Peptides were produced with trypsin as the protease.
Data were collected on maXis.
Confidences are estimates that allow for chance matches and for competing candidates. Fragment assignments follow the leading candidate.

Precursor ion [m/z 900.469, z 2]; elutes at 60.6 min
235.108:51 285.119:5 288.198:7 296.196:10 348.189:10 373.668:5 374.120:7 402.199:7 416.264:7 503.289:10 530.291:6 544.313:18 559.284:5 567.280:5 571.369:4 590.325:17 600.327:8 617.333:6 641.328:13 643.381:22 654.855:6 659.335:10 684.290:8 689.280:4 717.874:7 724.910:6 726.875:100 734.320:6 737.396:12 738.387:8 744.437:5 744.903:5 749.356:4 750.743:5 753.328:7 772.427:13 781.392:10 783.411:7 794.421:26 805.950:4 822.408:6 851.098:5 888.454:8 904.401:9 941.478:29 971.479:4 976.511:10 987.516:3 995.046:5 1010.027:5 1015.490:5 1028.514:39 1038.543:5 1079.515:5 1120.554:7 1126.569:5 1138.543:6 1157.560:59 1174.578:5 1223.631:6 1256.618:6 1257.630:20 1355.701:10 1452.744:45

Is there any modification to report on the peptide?
Modifications to report: none.

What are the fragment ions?
y2 +LR 288.198, y3 +Q 416.264, y4 +S 503.289, y5 +S 590.325, y6 +F 737.396, y7 +G 794.421, y8 +F 941.478, y9 +S 1028.514, y10 +E 1157.560, y11 +V 1256.618, y12 +V 1355.701, y13 +P 1452.744, y13 2+ 726.875, y14 2+ +L 783.411, b2 +AY 235.108, b3 +L 348.189, b5 +PV 544.313, b6 +V 643.381, b7 +E 772.427, y13-H2O 2+ 717.874, int. PVV 296.196, int. PVVESF 659.335

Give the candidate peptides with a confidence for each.
AYLPVVESFGFSSQLR
Est. probability: 0.99

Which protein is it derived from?
Elongation factor 2 (LOS1, Q9ASR1), residues 771 to 786.

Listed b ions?
b2, b3, b5, b6 and b7.

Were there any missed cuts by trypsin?
Missed sites: 0.

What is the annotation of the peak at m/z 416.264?
The signal at m/z 416.264 is annotated y3: the last 3 residues (QLR), charge 1+.